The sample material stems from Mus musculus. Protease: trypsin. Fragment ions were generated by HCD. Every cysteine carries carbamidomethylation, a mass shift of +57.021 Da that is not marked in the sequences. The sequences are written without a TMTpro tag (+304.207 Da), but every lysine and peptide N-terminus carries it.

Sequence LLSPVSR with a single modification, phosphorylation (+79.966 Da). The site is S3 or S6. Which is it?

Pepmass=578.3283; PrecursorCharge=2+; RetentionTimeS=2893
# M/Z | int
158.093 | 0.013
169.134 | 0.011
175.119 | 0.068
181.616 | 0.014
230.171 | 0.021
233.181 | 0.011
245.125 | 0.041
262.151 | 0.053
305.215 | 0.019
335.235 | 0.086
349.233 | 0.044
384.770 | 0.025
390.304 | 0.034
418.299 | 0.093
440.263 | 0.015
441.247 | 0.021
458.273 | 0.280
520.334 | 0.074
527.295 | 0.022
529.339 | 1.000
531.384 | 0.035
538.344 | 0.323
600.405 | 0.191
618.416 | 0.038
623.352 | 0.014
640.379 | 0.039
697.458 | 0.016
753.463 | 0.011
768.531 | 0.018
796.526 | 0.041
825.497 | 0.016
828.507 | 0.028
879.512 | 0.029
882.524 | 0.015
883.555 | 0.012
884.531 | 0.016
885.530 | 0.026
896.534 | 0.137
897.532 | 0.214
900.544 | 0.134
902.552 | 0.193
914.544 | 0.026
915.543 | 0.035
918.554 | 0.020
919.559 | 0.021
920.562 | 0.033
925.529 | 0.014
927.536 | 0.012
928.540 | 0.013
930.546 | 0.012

S3 is the site: LLS[Phospho]PVSR. ion(s): y2 at 262.151 and y4 at 458.273 | fits: S3 | does not fit: S6.

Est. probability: 99%
Peaks accounted for: 158.093 y1-NH3, 175.119 y1, 245.125 y2-NH3, 262.151 y2, 305.215 intact tag, 390.304 a1, 418.299 b1, 440.263 y4-H2O, 441.247 y4-NH3, 458.273 y4, 527.295 y5-H3PO4, 529.339 precursor-H3PO4^2, 531.384 b2, 600.405 b3-H3PO4, 640.379 y6-H3PO4, 697.458 b4-H3PO4, 796.526 b5-H3PO4, 883.555 b6-H3PO4